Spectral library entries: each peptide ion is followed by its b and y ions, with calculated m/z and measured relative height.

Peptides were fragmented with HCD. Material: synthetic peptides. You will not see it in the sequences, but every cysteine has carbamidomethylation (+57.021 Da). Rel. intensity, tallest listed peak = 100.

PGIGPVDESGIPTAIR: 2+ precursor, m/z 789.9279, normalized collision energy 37
155.081 100% [b2]
175.119 37% [y1]
268.166 23% [b3]
325.187 30% [b4]
521.308 10% [b6]
557.341 65% [y5]
727.446 15% [y7]
814.478 34% [y8]
943.521 41% [y9]
1058.548 63% [y10]
1157.616 17% [y11]
1254.669 26% [y12]
1311.690 41% [y13]

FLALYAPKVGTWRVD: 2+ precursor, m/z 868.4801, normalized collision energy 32
261.160 38% [b2]
332.197 58% [b3]
445.281 12% [b4]
529.293 14% [y9²⁺]
564.812 6% [y10²⁺]
575.294 2% [y4]
608.344 3% [b5]
646.343 7% [y11²⁺]
676.341 3% [y5]
679.381 4% [b6]
702.885 10% [y12²⁺]
733.363 19% [y6]
738.404 21% [y13²⁺]
752.427 5% [b13²⁺]
794.946 2% [y14²⁺]
832.431 9% [y7]
960.526 5% [y8]
1057.579 100% [y9]
1128.616 46% [y10]
1291.679 37% [y11]
1404.763 7% [y12]

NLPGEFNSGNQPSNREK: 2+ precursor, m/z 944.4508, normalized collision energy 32
228.134 3% [b2]
325.187 2% [b3]
546.299 1% [y4]
633.331 1% [y5]
689.329 4% [y12²⁺]
730.384 19% [y6]
753.850 2% [y13²⁺]
782.361 3% [y14²⁺]
830.887 100% [y15²⁺]
858.443 2% [y7]
887.429 5% [y16²⁺]
972.486 2% [y8]
1029.507 6% [y9]
1116.539 8% [y10]
1230.582 9% [y11]
1377.651 7% [y12]
1506.693 1% [y13]
1563.715 5% [y14]
1660.767 15% [y15]

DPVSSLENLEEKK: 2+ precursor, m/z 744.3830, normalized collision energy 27
147.113 8% [y1]
213.087 31% [b2]
275.208 14% [y2]
312.155 37% [b3]
399.187 20% [b4]
404.250 9% [y3]
486.219 5% [b5]
501.777 1% [y8²⁺]
533.293 8% [y4]
545.293 2% [y9²⁺]
588.809 18% [y10²⁺]
599.304 5% [b6]
638.343 16% [y11²⁺]
646.377 5% [y5]
671.330 1% [b12²⁺]
686.870 100% [y12²⁺]
728.346 9% [b7]
760.420 14% [y6]
842.389 2% [b8]
889.463 20% [y7]
955.473 4% [b9]
1002.547 14% [y8]
1084.516 3% [b10]
1089.579 26% [y9]
1176.611 67% [y10]
1213.558 3% [b11]
1275.679 10% [y11]
1341.653 1% [b12]

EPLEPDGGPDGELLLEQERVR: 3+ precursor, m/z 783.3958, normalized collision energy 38
175.119 29% [y1]
227.103 10% [b2]
274.187 6% [y2]
340.187 9% [b3]
344.198 3% [y5²⁺]
430.288 8% [y3]
469.229 6% [b4]
521.804 4% [y8²⁺]
578.346 12% [y9²⁺]
642.867 2% [y10²⁺]
671.378 100% [y11²⁺]
687.390 8% [y5]
728.891 4% [y12²⁺]
777.418 16% [y13²⁺]
805.928 5% [y14²⁺]
816.432 6% [y6]
834.439 84% [y15²⁺]
891.953 16% [y16²⁺]
929.516 3% [y7]
940.479 46% [y17²⁺]
1042.600 4% [y8]
1061.542 3% [y19²⁺]
1155.684 3% [y9]
1341.749 4% [y11]

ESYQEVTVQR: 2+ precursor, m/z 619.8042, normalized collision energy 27
175.119 11% [y1]
217.082 8% [b2]
303.178 22% [y2]
380.145 3% [b3]
402.246 22% [y3]
430.235 7% [y7²⁺]
503.294 90% [y4]
508.204 7% [b4]
511.767 14% [y8²⁺]
555.283 1% [y9²⁺]
602.362 70% [y5]
637.246 7% [b5]
731.405 100% [y6]
736.315 3% [b6]
837.362 1% [b7]
859.463 52% [y7]
1022.527 15% [y8]
1109.559 2% [y9]

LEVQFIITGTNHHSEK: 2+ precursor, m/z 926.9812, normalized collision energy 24
147.113 4% [y1]
243.134 30% [b2]
342.202 18% [b3]
363.187 22% [y3]
470.261 17% [b4]
500.246 21% [y4]
617.329 52% [b5]
637.305 12% [y5]
692.354 16% [y12²⁺]
730.413 42% [b6]
751.348 8% [y6]
756.384 41% [y13²⁺]
805.918 69% [y14²⁺]
843.497 21% [b7]
852.396 9% [y7]
853.928 16% [b15²⁺]
870.439 11% [y15²⁺]
909.417 61% [y8]
944.545 9% [b8]
1010.465 100% [y9]
1123.549 99% [y10]
1236.633 62% [y11]
1353.716 9% [b12]
1383.702 52% [y12]
1490.775 15% [b13]
1511.760 11% [y13]
1610.828 7% [y14]